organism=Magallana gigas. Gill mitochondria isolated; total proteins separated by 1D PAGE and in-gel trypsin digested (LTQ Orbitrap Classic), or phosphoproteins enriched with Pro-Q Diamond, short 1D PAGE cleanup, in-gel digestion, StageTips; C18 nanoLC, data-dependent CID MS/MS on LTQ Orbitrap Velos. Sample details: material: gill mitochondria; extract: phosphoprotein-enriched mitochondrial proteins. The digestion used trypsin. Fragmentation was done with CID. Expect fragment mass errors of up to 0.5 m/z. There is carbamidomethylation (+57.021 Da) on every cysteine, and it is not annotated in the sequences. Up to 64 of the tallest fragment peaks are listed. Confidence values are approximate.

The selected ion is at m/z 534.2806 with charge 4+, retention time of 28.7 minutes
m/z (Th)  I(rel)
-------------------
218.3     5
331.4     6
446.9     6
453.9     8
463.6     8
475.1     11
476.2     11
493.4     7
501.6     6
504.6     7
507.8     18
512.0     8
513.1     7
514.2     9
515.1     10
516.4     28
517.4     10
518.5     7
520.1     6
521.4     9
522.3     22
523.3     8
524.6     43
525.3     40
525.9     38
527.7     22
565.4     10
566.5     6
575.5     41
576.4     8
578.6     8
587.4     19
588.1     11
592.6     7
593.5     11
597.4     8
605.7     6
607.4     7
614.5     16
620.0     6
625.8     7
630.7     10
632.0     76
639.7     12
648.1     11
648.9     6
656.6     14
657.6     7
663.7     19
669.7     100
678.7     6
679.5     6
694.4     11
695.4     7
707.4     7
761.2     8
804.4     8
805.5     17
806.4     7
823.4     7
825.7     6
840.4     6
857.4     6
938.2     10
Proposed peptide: KIDQENEKPTKEEYAIAK
Reliability: secure, 99%
Modifications: none; Mass error: -1.0 ppm; Backbone bonds with an ion: 12 of 17; Residues whose order the peaks leave open: N6-E7, P9-K11, Y14-A15, A17-K18
Peak assignments:
y(2)+: 218.3
y(3)+: 331.4
b(8)++: 493.4
y(13)+++: 507.8
y(5)+: 565.4
y(10)++: 575.5
y(15)+++: 593.5
b(5)-NH3+: 597.4
b(5)+: 614.5
y(16)+++: 632.0
y(11)++: 639.7
b(11)++: 656.6
b(17)+++ or y(17)-H2O+++: 663.7
y(17)+++: 669.7
y(6)+: 694.4
y(13)++: 761.2
y(7)-H2O+: 805.5
y(7)+: 823.4
y(14)++: 825.7
b(7)-NH3+: 840.4
b(7)+: 857.4
y(16)-H2O++: 938.2